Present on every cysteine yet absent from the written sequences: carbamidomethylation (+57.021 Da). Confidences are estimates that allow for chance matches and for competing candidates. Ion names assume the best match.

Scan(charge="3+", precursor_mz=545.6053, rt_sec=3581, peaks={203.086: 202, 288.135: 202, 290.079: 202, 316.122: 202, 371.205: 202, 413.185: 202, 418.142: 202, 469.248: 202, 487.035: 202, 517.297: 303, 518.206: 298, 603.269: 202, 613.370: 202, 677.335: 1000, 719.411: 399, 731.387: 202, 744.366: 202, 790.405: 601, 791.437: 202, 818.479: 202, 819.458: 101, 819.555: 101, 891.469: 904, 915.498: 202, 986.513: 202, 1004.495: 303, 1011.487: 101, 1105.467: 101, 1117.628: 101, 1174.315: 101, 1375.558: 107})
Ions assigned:
* 517.30 = y4
* 677.34 = y5 +C
* 790.41 = y6 +L
* 891.47 = y7 +T
* 1117.63 = y9 +IL
* 203.09 = b2 +AM
* 518.21 = b5 +EDA
* 744.37 = b7 +IL
* 986.51 = y8-18
* 290.08 = internal CE
* 418.14 = internal CEQ
Candidates, best first:
  AMEDAILTLCEQLK, 90%
Mods: only the fixed ones

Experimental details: The digesting enzyme was trypsin.